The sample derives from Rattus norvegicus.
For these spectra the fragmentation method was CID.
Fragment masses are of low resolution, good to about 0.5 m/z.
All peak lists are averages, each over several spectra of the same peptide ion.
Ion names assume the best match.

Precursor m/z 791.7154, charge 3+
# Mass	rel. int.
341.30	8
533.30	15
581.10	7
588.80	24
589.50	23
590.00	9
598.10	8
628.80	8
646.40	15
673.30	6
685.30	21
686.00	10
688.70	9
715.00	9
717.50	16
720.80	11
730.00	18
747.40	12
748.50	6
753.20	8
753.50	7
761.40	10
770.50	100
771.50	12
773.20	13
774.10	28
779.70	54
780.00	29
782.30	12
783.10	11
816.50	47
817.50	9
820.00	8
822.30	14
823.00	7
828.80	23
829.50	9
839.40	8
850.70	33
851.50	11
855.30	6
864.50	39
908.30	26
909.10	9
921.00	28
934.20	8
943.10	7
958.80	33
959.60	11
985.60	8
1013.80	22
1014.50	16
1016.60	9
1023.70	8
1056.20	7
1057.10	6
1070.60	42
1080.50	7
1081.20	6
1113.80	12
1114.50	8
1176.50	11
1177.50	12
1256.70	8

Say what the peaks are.
533.30 [y5], 646.40 [y6], 717.50 [y7], 720.80 [b14-H2O++], 730.00 [b14++], 770.50 [b15-H2O++], 779.70 [b15++], 816.50 [y8], 817.50 [y8 isotope], 820.00 [b16-H2O++], 822.30 [b8-NH3], 828.80 [b16++], 839.40 [b8], 855.30 [b17-H2O++], 864.50 [b17++], 908.30 [b9-H2O], 921.00 [b18++], 1016.60 [y10], 1070.60 [b21++], 1114.50 [b11]

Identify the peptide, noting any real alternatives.
Q(pyro)QNSHGGFSSTQDTVVALDALSK
Chance of being right: 99%

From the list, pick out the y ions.
y5, y6, y7, y8 and y10.